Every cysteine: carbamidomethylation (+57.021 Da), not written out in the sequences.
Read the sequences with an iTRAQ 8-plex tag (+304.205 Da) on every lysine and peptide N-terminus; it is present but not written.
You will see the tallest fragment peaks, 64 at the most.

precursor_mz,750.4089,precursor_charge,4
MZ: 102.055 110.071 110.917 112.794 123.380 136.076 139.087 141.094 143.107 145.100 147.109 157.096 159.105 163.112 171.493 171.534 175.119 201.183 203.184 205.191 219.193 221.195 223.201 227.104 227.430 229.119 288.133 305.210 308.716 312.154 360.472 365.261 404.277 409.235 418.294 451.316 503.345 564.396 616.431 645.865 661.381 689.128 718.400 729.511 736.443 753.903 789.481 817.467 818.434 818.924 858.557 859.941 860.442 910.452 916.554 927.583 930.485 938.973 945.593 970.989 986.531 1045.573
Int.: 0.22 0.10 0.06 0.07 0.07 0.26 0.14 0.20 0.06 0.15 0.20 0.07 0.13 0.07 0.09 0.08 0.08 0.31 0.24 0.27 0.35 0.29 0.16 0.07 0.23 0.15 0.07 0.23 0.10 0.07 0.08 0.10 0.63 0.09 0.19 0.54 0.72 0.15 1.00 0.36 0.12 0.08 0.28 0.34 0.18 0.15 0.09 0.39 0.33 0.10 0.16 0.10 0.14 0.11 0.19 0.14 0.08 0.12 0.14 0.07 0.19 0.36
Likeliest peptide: VVLIESLGTM[+15.9949]ETDSRPELQEK
Estimated confidence: confident
Modifications: oxidation on M10 | Elemental formula: C115[13C]14H220N32[15N]2O44S | Calculated mass: 2997.6154 Da | Matched intensity: 42% | Bond coverage: 11 of 20 | Organism: Capra hircus | Observed mass: 2997.606 Da
Ions assigned:
* 102.055 = imm. E
* 305.210 = whole tag
* 404.277 = b1
* 451.316 = y1
* 503.345 = b2
* 616.431 = b3
* 645.865 = y8 2+
* 729.511 = b4
* 753.903 = y10 2+
* 818.434 = y11 2+
* 858.557 = b5
* 927.583 = b6-H2O
* 938.973 = y14-CH4SO 2+
* 945.593 = b6
* 970.989 = y14 2+
Likely co-fragmented peptide: LNEGVVEFASYGDLK (3+, m/z 750.41): y2 564.396, b3 661.381, b4 718.400, y4 736.443, b5 817.467, b7 1045.573

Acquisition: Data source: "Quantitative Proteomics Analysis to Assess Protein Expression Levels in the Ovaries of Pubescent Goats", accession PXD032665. The biological material was derived from Capra hircus. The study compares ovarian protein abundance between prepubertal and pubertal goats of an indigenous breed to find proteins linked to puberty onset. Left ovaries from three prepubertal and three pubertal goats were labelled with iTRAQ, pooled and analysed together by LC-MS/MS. Recorded for this sample: strain: Anhui white goat; material: ovary; itraq mix: prepubertal and pubertal ovaries. Digestion was done with trypsin. Which instrument? Q Exactive HF.